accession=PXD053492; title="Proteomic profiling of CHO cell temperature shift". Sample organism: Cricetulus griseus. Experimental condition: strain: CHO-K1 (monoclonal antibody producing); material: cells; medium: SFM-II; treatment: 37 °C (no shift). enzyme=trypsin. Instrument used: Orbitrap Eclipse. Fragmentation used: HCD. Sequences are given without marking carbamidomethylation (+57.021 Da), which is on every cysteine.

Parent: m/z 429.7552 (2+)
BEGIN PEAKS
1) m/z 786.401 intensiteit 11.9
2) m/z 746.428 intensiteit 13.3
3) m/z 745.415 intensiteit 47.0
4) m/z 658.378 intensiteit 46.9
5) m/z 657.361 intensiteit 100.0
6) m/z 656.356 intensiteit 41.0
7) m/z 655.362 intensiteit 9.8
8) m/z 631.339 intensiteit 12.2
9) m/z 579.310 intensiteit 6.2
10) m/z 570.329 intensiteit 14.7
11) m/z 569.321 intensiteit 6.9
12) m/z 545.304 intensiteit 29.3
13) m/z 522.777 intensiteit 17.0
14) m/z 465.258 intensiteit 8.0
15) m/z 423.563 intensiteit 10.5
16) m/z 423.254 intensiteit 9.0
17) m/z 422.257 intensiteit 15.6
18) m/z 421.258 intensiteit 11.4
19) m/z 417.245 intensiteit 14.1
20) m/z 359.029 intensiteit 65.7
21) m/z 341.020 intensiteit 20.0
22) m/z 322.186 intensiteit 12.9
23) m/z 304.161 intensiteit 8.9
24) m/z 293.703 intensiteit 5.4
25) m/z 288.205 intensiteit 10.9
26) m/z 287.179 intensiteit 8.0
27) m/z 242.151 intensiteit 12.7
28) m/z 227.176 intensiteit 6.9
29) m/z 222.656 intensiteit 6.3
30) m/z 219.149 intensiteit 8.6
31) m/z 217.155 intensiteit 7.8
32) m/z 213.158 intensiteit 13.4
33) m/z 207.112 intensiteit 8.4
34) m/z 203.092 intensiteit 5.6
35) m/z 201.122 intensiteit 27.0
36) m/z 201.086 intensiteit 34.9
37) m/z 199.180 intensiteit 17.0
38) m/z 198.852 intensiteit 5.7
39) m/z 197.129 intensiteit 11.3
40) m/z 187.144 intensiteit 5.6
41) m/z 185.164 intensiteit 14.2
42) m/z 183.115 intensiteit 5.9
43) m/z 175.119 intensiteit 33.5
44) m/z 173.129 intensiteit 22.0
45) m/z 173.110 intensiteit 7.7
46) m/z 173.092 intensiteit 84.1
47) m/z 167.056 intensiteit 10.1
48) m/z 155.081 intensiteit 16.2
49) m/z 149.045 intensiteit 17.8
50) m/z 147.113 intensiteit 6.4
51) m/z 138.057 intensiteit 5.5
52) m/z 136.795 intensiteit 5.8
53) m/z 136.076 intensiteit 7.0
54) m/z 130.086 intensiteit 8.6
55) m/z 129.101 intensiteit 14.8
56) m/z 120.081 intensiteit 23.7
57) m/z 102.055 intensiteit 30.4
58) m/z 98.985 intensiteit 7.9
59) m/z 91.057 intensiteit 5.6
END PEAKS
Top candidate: LSIQELR 0.95
Theoretical neutral mass: 857.4971 Da | Bond coverage: 6 of 6 | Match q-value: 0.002 | Neutral mass: 857.496 Da | Order not fixed by the main ion series: none
Matched peaks:
BEGIN PEAKS
1) m/z 786.401 intensiteit 11.9 = ?
2) m/z 746.428 intensiteit 13.3 = ?
3) m/z 745.415 intensiteit 47.0 = y6
4) m/z 658.378 intensiteit 46.9 = y5
5) m/z 657.361 intensiteit 100.0 = ?
6) m/z 656.356 intensiteit 41.0 = ?
7) m/z 655.362 intensiteit 9.8 = ?
8) m/z 631.339 intensiteit 12.2 = ?
9) m/z 579.310 intensiteit 6.2 = ?
10) m/z 570.329 intensiteit 14.7 = ?
11) m/z 569.321 intensiteit 6.9 = ?
12) m/z 545.304 intensiteit 29.3 = y4
13) m/z 522.777 intensiteit 17.0 = ?
14) m/z 465.258 intensiteit 8.0 = ?
15) m/z 423.563 intensiteit 10.5 = ?
16) m/z 423.254 intensiteit 9.0 = ?
17) m/z 422.257 intensiteit 15.6 = ?
18) m/z 421.258 intensiteit 11.4 = ?
19) m/z 417.245 intensiteit 14.1 = y3
20) m/z 359.029 intensiteit 65.7 = ?
21) m/z 341.020 intensiteit 20.0 = ?
22) m/z 322.186 intensiteit 12.9 = ?
23) m/z 304.161 intensiteit 8.9 = ?
24) m/z 293.703 intensiteit 5.4 = ?
25) m/z 288.205 intensiteit 10.9 = y2
26) m/z 287.179 intensiteit 8.0 = ?
27) m/z 242.151 intensiteit 12.7 = ?
28) m/z 227.176 intensiteit 6.9 = ?
29) m/z 222.656 intensiteit 6.3 = ?
30) m/z 219.149 intensiteit 8.6 = ?
31) m/z 217.155 intensiteit 7.8 = ?
32) m/z 213.158 intensiteit 13.4 = ?
33) m/z 207.112 intensiteit 8.4 = ?
34) m/z 203.092 intensiteit 5.6 = ?
35) m/z 201.122 intensiteit 27.0 = b2
36) m/z 201.086 intensiteit 34.9 = ?
37) m/z 199.180 intensiteit 17.0 = ?
38) m/z 198.852 intensiteit 5.7 = ?
39) m/z 197.129 intensiteit 11.3 = ?
40) m/z 187.144 intensiteit 5.6 = ?
41) m/z 185.164 intensiteit 14.2 = ?
42) m/z 183.115 intensiteit 5.9 = b2-H2O
43) m/z 175.119 intensiteit 33.5 = y1
44) m/z 173.129 intensiteit 22.0 = a2
45) m/z 173.110 intensiteit 7.7 = ?
46) m/z 173.092 intensiteit 84.1 = ?
47) m/z 167.056 intensiteit 10.1 = ?
48) m/z 155.081 intensiteit 16.2 = ?
49) m/z 149.045 intensiteit 17.8 = ?
50) m/z 147.113 intensiteit 6.4 = ?
51) m/z 138.057 intensiteit 5.5 = ?
52) m/z 136.795 intensiteit 5.8 = ?
53) m/z 136.076 intensiteit 7.0 = ?
54) m/z 130.086 intensiteit 8.6 = ?
55) m/z 129.101 intensiteit 14.8 = ?
56) m/z 120.081 intensiteit 23.7 = ?
57) m/z 102.055 intensiteit 30.4 = imm. E
58) m/z 98.985 intensiteit 7.9 = ?
59) m/z 91.057 intensiteit 5.6 = ?
END PEAKS